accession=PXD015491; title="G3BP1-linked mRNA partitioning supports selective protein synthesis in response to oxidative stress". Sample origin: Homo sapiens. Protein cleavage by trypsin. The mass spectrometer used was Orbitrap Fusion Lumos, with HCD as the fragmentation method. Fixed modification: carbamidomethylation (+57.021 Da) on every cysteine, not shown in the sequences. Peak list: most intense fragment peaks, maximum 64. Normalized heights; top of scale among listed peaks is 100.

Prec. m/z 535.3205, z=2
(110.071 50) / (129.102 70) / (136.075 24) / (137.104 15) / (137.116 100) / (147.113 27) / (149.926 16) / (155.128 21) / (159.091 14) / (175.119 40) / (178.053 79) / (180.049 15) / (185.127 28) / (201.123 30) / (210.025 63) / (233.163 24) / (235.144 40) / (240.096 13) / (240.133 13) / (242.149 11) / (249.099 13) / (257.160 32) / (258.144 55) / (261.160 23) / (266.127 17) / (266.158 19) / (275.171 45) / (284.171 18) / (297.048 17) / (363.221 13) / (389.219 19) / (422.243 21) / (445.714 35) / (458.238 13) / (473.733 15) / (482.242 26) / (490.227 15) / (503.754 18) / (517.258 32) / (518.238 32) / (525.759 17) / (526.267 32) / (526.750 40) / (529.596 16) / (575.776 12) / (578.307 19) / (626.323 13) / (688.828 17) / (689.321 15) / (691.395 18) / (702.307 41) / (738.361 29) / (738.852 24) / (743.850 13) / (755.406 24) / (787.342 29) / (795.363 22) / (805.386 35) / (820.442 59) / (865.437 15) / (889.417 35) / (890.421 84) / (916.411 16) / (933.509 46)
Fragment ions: 155.128 (y1 +K[Label:13C(6)15N(2)]) | 363.221 (y3 +HA) | 578.307 (y5 +SQ) | 691.395 (y6 +I) | 820.442 (y7 +E) | 933.509 (y8 +I) | 137.116 (y1-H2O) | 110.071 (immonium H)
Proposed peptide: K[Label:13C(6)15N(2)]IEISQHAK[Label:13C(6)15N(2)], 85%
Calculated monoisotopic mass: 1068.6262 Da | Explained intensity: 18% | From protein: Large ribosomal subunit protein eL43 (RPL37A, P61513) | Species: Homo sapiens | Measured neutral mass: 1068.626 Da | Order taken from the database: S5-Q6, H7-A8